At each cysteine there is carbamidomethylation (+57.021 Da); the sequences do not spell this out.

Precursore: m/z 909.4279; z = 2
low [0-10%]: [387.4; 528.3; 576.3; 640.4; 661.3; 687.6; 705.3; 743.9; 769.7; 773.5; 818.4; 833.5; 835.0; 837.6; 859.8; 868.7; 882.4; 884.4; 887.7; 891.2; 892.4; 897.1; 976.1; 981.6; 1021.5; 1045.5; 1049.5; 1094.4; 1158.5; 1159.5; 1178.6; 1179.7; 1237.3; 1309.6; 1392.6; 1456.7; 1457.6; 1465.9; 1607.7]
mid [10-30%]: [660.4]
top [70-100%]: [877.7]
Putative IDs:
#1 TREGTDLYLEMM[Oxidation]QSK	90%
#2 TREGTDLYLEM[Oxidation]MQSK	10%
Localization is not certain.
PTMs: oxidation on M12
Molecular formula: C75H124N20O28S2
Mass error: +4.2 ppm
Source protein: ATP synthase subunit beta, mitochondrial (Tb427.03.1380, Q9GPE9)
Species: Trypanosoma brucei
Precursor neutral mass: 1816.841 Da
Fragment matches, taking the likeliest candidate: b6 at 660.4; b10 at 1178.6; y7 at 882.4; b9 at 1049.5; y9 at 1158.5; b6 M+1 at 661.3; y5 at 640.4; b12 at 1456.7; b7 at 773.5; b10 M+1 at 1179.7; b11 at 1309.6

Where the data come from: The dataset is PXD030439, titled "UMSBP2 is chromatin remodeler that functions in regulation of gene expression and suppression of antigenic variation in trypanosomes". The sample under study is from Trypanosoma brucei. Conditions of this sample: material: cell lysate; treatment: affinity pull-down with TbUMSBP2 bait; extract: high-salt eluate, SDS-PAGE gel band, tryptic digest. Digestion: trypsin. The measurements used LTQ Orbitrap as the mass spectrometer and CID for fragmentation. Expect fragment mass errors of up to 0.5 m/z.